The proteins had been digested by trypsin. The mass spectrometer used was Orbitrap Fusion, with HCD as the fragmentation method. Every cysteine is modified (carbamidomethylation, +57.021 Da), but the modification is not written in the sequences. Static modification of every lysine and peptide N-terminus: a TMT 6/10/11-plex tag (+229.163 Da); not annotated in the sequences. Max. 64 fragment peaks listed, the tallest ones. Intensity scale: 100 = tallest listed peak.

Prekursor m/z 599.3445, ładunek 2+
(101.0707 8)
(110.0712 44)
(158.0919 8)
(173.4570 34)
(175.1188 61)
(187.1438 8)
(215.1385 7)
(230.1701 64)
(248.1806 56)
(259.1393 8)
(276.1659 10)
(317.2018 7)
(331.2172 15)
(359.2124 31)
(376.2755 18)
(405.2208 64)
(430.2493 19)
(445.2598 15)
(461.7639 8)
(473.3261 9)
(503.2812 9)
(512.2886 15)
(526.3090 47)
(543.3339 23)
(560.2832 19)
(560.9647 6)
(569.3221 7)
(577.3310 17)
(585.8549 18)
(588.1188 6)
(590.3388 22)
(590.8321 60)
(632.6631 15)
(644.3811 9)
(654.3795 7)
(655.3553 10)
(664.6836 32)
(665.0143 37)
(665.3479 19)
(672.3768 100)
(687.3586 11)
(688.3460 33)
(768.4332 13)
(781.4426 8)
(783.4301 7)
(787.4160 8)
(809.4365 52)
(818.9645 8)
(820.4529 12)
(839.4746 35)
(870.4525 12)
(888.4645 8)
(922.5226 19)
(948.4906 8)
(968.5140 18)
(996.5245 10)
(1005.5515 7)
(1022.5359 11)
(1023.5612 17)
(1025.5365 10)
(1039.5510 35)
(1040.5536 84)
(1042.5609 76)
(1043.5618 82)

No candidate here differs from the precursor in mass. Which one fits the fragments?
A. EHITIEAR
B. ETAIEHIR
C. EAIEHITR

Answer: C, EAIEHITR.

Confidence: very high
Fragment ions:
m/z 672.3768: b(4)
m/z 405.2208: b(5)(2+)
m/z 230.1701: tag ion
m/z 175.1188: y(1)
m/z 590.8321: prec-17(2+)
m/z 809.4365: b(5)
m/z 526.3090: y(4)
m/z 110.0712: imm(H)
m/z 839.4746: y(7)
m/z 359.2124: b(1)
m/z 543.3339: b(3)
m/z 590.3388: prec-18(2+)
m/z 922.5226: b(6)
m/z 430.2493: b(2)
m/z 1023.5612: b(7)
m/z 331.2172: a(1)
m/z 512.2886: b(7)(2+)
m/z 768.4332: y(6)
m/z 276.1659: y(2)
m/z 655.3553: y(5)
m/z 644.3811: a(4)
m/z 503.2812: b(7)-18(2+)
m/z 187.1438: int IT-28
m/z 461.7639: b(6)(2+)
m/z 158.0919: y(1)-17
m/z 781.4426: a(5)
m/z 259.1393: y(2)-17
m/z 1005.5515: b(7)-18
m/z 215.1385: int IT